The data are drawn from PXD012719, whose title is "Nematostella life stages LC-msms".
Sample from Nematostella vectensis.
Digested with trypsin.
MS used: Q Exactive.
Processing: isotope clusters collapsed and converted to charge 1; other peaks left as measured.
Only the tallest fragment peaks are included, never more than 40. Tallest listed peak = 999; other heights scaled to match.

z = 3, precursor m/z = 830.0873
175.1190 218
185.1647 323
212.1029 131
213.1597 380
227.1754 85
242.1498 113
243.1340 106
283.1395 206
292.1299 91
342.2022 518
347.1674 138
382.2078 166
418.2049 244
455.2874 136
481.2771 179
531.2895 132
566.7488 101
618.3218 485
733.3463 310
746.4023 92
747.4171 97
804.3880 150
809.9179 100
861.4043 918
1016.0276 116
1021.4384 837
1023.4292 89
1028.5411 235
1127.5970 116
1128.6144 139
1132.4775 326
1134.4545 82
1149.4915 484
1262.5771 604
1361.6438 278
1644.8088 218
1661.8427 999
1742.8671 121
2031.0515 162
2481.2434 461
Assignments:
- y1, 175.1190
- y3, 347.1674
- y4, 418.2049
- y5, 531.2895
- y6, 618.3218
- y7, 733.3463
- y8, 804.3880
- y9, 861.4043
- y10, 1021.4384
- y11, 1149.4915
- y12, 1262.5771
- y13, 1361.6438
- y17, 1742.8671
- b2, 213.1597
- b3, 342.2022
- b4, 455.2874
- b6, 746.4023
- b9, 1028.5411
- b10, 1127.5970
- y11-NH3, 1132.4775
- a2, 185.1647
- int PN, 212.1029
- int LQ, 242.1498
- int IE, 243.1340
- int PNA, 283.1395
- int YQ, 292.1299
- int PNAV, 382.2078
- int PNAVV, 481.2771
Sequence: VIEIYQPNAVVLQC(+57.02)GADSLAGDR (99%)
PTMs: carbamidomethylation on C14; Error: -1.1 ppm; Intensity explained: 75%; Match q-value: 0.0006; Protein: histone deacetylase (NEMVEDRAFT_v1g79092, A7RFA3); Position in protein: 249-271; Observed mass: 2487.240 Da; Order taken from the database: V1-I2, Y5-Q6, P7-A9, G21-D22